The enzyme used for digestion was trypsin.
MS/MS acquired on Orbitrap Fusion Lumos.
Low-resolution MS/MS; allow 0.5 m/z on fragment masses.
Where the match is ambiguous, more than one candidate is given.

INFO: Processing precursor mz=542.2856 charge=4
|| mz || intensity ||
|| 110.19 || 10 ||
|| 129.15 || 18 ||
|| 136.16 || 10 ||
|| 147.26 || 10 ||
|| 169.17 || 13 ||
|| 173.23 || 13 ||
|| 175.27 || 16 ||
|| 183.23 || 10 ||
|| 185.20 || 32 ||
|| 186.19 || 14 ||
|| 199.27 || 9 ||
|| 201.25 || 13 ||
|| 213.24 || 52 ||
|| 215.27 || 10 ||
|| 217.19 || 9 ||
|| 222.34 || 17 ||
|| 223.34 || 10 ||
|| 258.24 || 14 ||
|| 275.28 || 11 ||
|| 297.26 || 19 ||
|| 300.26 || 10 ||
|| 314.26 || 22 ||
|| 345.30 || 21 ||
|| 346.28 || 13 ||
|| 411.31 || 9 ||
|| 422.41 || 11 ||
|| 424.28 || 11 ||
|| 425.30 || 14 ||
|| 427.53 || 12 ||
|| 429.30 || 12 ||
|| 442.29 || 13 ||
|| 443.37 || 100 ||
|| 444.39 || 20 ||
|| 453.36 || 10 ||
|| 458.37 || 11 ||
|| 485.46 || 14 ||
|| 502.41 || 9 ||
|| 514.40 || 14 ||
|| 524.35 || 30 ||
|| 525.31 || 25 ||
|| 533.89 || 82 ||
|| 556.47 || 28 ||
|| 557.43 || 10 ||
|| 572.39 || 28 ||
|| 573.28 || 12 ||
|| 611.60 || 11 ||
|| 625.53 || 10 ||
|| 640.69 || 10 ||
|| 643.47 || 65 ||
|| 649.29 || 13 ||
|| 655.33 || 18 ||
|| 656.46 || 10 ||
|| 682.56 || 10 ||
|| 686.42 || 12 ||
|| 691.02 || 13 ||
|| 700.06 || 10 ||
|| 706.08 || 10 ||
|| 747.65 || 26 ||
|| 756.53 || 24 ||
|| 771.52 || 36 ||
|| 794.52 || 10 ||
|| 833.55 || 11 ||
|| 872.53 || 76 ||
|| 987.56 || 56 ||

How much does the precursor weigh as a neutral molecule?
First m/z − 1.00728, then × 4: 2165.113 Da.

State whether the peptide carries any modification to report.
None.

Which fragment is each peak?
147.26 y1
275.28 y2
346.28 y3
443.37 y4
222.34 y4 2+
556.47 y5
756.53 y7
794.52 b7
649.29 b11 2+
706.08 b12 2+
129.15 y1-H2O
258.24 y2-NH3
425.30 y4-H2O
169.17 b2-NH3
524.35 a5
110.19 imm. H
444.39 y4 13C
557.43 y5 13C

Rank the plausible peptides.
GQTQHLEKDEMLTVLPAQK
Match confidence: 0.99
Close rivals: none

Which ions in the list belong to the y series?
y1, y2, y3, y4, y5 and y7.